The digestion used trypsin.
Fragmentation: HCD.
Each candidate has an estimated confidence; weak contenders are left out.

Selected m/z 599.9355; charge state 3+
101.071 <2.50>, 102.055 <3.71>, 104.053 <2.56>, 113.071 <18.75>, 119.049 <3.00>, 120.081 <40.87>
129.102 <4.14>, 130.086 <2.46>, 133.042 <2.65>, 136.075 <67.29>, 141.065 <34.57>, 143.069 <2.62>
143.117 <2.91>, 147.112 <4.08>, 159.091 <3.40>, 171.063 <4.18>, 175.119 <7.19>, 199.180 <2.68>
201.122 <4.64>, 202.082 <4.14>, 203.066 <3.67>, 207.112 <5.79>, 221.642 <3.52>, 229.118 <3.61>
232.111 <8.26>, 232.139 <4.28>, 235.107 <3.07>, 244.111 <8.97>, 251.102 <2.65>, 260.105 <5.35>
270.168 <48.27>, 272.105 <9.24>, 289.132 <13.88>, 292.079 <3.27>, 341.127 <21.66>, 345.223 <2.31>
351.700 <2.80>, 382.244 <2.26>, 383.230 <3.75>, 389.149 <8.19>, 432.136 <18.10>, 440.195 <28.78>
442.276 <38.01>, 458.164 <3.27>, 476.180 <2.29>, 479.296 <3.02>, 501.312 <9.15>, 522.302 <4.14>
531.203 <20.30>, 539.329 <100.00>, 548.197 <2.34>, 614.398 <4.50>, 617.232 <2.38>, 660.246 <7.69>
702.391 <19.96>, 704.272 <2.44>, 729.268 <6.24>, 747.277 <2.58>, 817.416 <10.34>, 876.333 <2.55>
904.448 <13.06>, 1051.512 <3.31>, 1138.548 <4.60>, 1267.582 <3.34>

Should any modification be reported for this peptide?
Affirmative: carbamylation on the N-terminus and carbamidomethylation on C3.

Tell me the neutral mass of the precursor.
1796.785 Da; that is (m/z − 1.00728) times 3.

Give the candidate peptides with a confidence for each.
[+43.0058]-PMC[+57.0215]VESFSDYPPLGR (confidence 99%)

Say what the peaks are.
102.055 (E immonium), 104.053 (M immonium), 113.071 (a1), 120.081 (F immonium), 133.042 (C(cam) immonium), 136.075 (Y immonium), 141.065 (b1), 175.119 (y1), 201.122 (int. VE-CO), 203.066 (int. SD), 207.112 (int. SF-CO), 221.642 (y4 2+), 229.118 (int. VE), 232.111 (int. C[+57.0215]V-CO), 232.139 (y2), 235.107 (int. SF), 244.111 (a2), 260.105 (int. C[+57.0215]V), 270.168 (y5 2+), 272.105 (b2), 292.079 (int. MC[+57.0215]), 345.223 (y3), 351.700 (y6 2+), 389.149 (int. C[+57.0215]VE), 432.136 (b3), 442.276 (y4), 476.180 (int. C[+57.0215]VES), 522.302 (y5-NH3), 531.203 (b4), 539.329 (y5), 660.246 (b5), 702.391 (y6), 729.268 (b6-H2O), 747.277 (b6), 817.416 (y7), 876.333 (b7-H2O), 904.448 (y8), 1051.512 (y9), 1138.548 (y10), 1267.582 (y11)